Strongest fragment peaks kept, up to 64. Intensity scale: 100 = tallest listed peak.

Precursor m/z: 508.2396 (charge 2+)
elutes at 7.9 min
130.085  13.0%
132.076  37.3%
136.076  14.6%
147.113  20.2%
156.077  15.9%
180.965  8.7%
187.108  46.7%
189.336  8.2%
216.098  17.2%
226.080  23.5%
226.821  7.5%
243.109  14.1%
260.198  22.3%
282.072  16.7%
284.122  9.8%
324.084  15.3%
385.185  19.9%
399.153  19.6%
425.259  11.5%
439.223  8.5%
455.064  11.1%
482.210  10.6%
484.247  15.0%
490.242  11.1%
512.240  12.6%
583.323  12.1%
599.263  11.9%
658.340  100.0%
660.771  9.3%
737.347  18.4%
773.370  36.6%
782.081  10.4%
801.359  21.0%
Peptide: NQDPADDLK (confidence 0.99)
PTMs: none; Mass error: +2.8 ppm; Explained intensity: 41%; Cleavages seen: 4 of 8; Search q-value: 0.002; Source protein: IgGFc-binding protein (FCGBP, Q9Y6R7); Cleavage: one end was not made by the enzyme; Residues the ladder does not order: N1-Q2, P4-D7
Ion assignments: 658.340 [y6], 773.370 [y7], 226.080 [b2-17], 260.198 [y2], 147.113 [y1], 399.153 [internal DPAD], 243.109 [b2], 130.085 [y1-17], 284.122 [internal DPA]

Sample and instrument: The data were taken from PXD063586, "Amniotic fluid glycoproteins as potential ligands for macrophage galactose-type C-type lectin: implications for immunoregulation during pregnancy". Organism of origin: Homo sapiens. The sample: material: amniotic fluid. Proteins were digested with trypsin. MS/MS acquired on Orbitrap Exploris 480.